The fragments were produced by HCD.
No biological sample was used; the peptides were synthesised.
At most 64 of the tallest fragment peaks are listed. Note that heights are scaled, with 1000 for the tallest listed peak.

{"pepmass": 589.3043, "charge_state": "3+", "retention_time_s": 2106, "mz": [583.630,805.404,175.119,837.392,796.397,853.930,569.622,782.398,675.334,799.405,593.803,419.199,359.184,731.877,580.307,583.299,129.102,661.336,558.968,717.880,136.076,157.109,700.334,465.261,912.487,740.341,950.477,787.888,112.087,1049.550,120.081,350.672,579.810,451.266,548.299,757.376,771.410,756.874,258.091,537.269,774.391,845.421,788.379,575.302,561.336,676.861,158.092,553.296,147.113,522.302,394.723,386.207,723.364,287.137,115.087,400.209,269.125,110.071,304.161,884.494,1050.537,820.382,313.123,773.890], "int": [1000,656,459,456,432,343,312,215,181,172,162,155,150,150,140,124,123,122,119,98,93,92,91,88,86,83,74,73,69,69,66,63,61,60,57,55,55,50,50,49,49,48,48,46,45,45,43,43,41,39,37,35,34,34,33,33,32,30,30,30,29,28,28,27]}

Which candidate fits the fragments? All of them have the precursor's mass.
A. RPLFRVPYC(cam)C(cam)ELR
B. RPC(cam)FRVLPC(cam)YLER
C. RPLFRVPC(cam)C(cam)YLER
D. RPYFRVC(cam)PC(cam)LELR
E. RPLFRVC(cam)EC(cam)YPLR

B, sequence RPC(cam)FRVLPC(cam)YLER. Matched b and y ion counts: 6 for A, 17 for B, 11 for C, 5 for D and 8 for E.

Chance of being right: 99%
What each peak is:
ion	m/z
Imm-R-NH3	112.087
Imm-F	120.081
Imm-Y	136.076
y1-H2O	157.109
y1-NH3	158.092
y1	175.119
internal-PC(cam)	258.091
y2-NH3	287.137
y2	304.161
b5-NH3++	350.672
b5++	359.184
b6-NH3++	400.209
y6++	419.199
b7++	465.261
y12+++	537.269
y4	580.307
parent-H2O+++	583.299
parent-NH3+++	583.630
b9++	593.803
b10++	675.334
y10++	676.861
b5-NH3	700.334
b11-NH3++	723.364
b11++	731.877
y5	740.341
y11++	756.874
y11++ isotope	757.376
b12-NH3++	787.888
b12++	796.397
b6-NH3	799.405
y12++	805.404
y6	837.392
b7-NH3	912.487
y7	950.477
y8	1049.550